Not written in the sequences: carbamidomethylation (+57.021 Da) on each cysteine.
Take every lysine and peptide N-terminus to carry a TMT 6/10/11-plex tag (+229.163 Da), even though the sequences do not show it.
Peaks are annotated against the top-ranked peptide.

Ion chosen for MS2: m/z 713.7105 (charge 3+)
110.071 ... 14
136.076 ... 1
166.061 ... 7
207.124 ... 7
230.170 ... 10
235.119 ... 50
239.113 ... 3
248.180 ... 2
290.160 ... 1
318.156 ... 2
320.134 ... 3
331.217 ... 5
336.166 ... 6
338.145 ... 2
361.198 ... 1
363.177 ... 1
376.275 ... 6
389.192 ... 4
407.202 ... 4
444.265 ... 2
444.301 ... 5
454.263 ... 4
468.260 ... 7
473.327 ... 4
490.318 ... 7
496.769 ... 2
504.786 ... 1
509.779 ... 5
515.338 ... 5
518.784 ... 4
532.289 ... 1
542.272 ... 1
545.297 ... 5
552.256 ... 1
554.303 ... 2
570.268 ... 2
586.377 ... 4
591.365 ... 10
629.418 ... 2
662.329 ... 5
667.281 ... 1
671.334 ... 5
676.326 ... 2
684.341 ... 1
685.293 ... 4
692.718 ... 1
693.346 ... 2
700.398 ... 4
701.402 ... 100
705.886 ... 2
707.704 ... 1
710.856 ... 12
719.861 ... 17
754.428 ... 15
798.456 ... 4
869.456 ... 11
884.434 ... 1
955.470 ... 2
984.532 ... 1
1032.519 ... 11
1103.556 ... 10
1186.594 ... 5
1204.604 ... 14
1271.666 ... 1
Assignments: 376.28 (y1 +K); 490.32 (y2 +N); 591.37 (y3 +T); 754.43 (y4 +Y); 869.46 (y5 +D); 1032.52 (y6 +Y); 1103.56 (y7 +A); 1204.60 (y8 +T); 671.33 (y9 2+ +H); 719.86 (y10 2+ +P); 331.22 (b1 +T); 444.30 (b2 +I); 515.34 (b3 +A); 586.38 (b4 +A); 701.40 (b5 +D); 798.46 (b6 +P); 468.26 (b7 2+ +H); 518.78 (b8 2+ +T); 554.30 (b9 2+ +A); 693.35 (b11 2+ +YD); 1186.59 (y8-H2O); 662.33 (y9-H2O 2+); 710.86 (y10-H2O 2+); 509.78 (b8-H2O 2+); 545.30 (b9-H2O 2+); 684.34 (b11-H2O 2+); 707.70 (precursor-H2O 3+); 207.12 (internal-PH-CO); 235.12 (internal-PH); 239.11 (internal-HT); 318.16 (internal-PHT-H2O); 336.17 (internal-PHT); 407.20 (internal-PHTA); 570.27 (internal-PHTAY); 685.29 (internal-PHTAYD); 110.07 (imm(H)); 136.08 (imm(Y)); 230.17 (intact tag)
Best match: TIAADPHTAYDYTNK (almost certain, 99%)
PTMs: only the fixed ones
Theoretical neutral mass: 2138.1050 Da
Error: +2.2 ppm
Bond coverage: 14 of 14
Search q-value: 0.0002
Precursor neutral mass: 2138.110 Da

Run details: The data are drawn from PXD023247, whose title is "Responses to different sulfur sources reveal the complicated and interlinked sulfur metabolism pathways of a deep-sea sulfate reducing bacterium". The sample was prepared from Oceanidesulfovibrio marinus. Experimental condition: run type: fraction series; strain: CS1; material: cells. Digestion was done with trypsin. The instrument in this experiment was Q Exactive Plus; ions were fragmented by HCD.